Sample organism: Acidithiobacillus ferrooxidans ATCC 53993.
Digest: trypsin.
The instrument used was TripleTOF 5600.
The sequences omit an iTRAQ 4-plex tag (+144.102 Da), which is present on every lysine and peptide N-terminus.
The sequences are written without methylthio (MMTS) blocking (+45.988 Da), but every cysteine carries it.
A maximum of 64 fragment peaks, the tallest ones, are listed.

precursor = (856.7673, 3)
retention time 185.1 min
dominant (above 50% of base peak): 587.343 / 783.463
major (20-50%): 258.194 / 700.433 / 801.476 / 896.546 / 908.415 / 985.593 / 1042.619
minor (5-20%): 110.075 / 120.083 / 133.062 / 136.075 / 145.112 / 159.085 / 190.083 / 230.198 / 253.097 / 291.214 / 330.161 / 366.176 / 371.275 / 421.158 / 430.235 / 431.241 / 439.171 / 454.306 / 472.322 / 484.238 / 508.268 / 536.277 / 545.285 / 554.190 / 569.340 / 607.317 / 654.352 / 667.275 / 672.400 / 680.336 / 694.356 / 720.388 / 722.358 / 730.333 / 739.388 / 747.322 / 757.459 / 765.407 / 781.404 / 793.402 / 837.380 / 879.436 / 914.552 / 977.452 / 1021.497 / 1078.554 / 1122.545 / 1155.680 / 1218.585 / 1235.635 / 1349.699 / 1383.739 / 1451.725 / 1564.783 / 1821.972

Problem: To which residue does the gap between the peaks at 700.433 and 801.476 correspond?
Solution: Gap 101.043: threonine (T), residue mass 101.048.

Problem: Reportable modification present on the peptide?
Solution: The answer is no.

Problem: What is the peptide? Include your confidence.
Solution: ILTDLTIAGIIDHWDPSGSQTGN
P(correct): 0.99

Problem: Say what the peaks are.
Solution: 133.06 = y1, 190.08 = y2, 230.20 = a1, 258.19 = b1, 330.16 = internal LTD, 366.18 = internal IDH, 371.28 = b2, 439.17 = internal DHW, 454.31 = b3-H2O, 472.32 = b3, 569.34 = b4-H2O, 587.34 = b4, 700.43 = b5, 747.32 = y8, 783.46 = b6-H2O, 801.48 = b6, 896.55 = b7-H2O, 914.55 = b7, 985.59 = b8, 1042.62 = b9, 1821.97 = b15

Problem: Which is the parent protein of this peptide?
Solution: Carboxysome peptide B (DN052_07755, Q9X5Z5), residues 66 to 88.

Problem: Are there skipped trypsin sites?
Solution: Missed sites: 0.

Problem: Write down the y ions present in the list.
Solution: y1, y2 and y8.

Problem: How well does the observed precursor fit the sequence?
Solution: m/z calculated: 856.7736. Resulting error: -7.3 ppm.